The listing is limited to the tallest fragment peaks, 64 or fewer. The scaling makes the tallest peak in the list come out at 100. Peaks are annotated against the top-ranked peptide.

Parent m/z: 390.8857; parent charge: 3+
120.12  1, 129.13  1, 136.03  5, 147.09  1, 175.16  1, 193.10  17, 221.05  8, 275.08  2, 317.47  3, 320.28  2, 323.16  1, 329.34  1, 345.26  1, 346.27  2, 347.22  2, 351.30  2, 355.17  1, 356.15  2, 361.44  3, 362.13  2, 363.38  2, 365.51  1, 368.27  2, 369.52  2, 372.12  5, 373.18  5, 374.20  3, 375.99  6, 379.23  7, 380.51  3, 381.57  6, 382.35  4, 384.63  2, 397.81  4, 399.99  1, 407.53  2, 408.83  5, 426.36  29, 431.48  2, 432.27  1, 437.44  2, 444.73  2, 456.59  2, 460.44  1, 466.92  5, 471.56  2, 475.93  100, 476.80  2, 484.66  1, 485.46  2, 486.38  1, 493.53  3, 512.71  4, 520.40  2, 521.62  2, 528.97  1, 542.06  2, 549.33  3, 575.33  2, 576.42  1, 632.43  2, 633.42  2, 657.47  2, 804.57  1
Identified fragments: 136.03 -> Imm-Y, 193.10 -> a2+, 221.05 -> b2+, 320.28 -> b3+, 397.81 -> y6++, 426.36 -> y7++, 475.93 -> y8++, 657.47 -> y5+
First choice: GYVGHHLFIK, probability 0.99
Mods: none
Formula: C57H83N15O12
Precursor mass error: +0.6 ppm
Matched intensity: 57%
Bond coverage: 4 of 9
Species: Staphylococcus aureus
Neutral mass: 1169.635 Da
Residues the ladder does not order: G1-Y2, H6-K10

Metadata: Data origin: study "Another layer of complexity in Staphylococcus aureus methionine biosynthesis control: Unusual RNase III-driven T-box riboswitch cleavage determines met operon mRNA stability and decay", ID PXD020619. The biological material was derived from Staphylococcus aureus subsp. aureus str. Newman. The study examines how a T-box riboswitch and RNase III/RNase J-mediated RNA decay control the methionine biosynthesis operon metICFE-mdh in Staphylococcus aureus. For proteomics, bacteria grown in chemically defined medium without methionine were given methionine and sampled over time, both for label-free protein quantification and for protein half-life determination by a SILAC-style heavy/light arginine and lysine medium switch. enzyme=trypsin. Fragmentation method: CID. MS2 resolution: low (0.5 m/z tolerance).